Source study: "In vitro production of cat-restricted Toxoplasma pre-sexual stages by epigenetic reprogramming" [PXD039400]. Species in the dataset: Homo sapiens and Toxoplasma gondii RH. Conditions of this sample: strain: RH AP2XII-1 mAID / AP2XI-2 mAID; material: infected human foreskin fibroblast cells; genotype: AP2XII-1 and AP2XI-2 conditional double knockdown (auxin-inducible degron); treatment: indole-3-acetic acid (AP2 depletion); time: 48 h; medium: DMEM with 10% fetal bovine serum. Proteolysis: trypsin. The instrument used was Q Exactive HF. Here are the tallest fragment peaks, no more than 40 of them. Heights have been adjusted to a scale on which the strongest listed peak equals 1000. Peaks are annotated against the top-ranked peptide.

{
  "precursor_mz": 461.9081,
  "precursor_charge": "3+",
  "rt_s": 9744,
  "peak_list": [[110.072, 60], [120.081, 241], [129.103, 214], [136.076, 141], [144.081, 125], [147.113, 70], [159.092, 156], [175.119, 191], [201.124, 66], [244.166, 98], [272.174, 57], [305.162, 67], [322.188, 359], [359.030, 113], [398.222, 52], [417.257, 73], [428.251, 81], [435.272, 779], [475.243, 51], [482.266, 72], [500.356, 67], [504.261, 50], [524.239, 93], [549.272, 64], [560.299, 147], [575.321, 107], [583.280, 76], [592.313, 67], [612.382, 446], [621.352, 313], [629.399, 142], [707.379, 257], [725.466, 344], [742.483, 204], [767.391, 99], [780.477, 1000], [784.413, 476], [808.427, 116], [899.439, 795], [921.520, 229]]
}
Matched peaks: 175.119 -> y1 +R, 322.188 -> y2 +F, 435.272 -> y3 +L, 621.352 -> y4 +W, 784.413 -> y5 +Y, 899.439 -> y6 +D, 305.162 -> y2-NH3, 767.391 -> y5-NH3, 120.081 -> immonium F, 136.076 -> immonium Y, 159.092 -> immonium W
Peptide call: NELKDYWLFR
Chance of being right: 0.99
Competing matches: n/a
Modifications: none
Monoisotopic mass: 1382.6983 Da
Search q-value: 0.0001
Measured neutral mass: 1382.702 Da